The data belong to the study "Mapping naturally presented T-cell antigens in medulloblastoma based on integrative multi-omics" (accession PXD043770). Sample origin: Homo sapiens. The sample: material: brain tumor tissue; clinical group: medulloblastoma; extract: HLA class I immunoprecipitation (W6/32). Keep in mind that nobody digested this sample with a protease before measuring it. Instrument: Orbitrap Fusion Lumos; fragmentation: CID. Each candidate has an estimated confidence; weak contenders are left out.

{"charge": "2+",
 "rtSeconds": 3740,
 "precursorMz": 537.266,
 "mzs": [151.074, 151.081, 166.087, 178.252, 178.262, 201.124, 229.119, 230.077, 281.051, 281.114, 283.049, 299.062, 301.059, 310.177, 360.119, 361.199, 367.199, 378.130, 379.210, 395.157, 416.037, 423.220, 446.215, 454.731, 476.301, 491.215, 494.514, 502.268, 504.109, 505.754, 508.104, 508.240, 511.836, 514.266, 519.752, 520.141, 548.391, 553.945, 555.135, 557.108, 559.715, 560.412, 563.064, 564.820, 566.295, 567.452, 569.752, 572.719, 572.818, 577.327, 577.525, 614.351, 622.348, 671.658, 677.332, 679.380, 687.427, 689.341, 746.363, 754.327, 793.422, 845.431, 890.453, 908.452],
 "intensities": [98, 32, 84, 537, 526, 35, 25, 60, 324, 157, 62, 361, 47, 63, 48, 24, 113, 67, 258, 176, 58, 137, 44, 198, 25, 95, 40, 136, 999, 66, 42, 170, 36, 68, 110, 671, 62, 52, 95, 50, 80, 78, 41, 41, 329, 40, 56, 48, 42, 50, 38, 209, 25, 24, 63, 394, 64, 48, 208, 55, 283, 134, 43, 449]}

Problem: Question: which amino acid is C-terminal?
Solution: F, that is, phenylalanine.

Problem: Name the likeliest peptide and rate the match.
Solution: THVDILNDF, 0.95

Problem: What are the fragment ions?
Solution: y1 = 166.087; y2 = 281.114; y3-NH3 = 378.130; y3 = 395.157; b8-NH3++ = 446.215; b8++ = 454.731; y4-NH3 = 491.215; y4 = 508.240; b5 = 566.295; b6 = 679.380; b7 = 793.422; b8 = 908.452